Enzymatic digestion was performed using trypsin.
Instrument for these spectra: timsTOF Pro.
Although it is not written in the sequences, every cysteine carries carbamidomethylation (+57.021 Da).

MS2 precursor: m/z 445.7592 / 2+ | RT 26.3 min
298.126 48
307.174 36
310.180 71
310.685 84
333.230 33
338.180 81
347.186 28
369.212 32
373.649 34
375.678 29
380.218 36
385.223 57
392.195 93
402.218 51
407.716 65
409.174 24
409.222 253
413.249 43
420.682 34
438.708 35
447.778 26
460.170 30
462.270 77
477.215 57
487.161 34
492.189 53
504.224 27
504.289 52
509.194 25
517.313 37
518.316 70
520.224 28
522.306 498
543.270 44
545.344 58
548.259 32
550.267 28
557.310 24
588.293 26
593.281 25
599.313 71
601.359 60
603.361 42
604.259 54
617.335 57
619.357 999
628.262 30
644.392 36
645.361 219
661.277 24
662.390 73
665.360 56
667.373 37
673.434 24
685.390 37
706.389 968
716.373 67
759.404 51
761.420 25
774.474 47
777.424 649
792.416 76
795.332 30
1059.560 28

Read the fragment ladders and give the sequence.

From precursor m/z 445.7592 and charge 2+, the neutral mass comes to 889.504 Da.

y ions read from the C-terminal end; the starting point is water plus a proton (19.018):
y2 338.180: +319.162 = maybe R + Y; order not shown
y3 409.222: +71.042 = A
y4 522.306: +113.084 = L/I
y5 619.357: +97.051 = P
y6 706.389: +87.032 = S
y7 777.424: +71.035 = A
MH+ - last y ion: 113.09 = L/I

What the steps support is LASPLA<gap 319.162>; they leave the rest open. Read L as L or I.

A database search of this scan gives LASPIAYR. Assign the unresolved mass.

The gap of 319.162 is YR, calculated 319.164.
Whole peptide: calculated 889.502 Da, measured 889.504.

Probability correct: 99%
Peak labels: 619.357 is y5, 706.389 is y6, 777.424 is y7, 522.306 is y4, 409.222 is y3, 392.195 is y3-NH3, 338.180 is y2, 310.180 is y5(2+), 504.289 is y4-H2O, 759.404 is y7-H2O, 380.218 is y7-H2O(2+), 369.212 is b4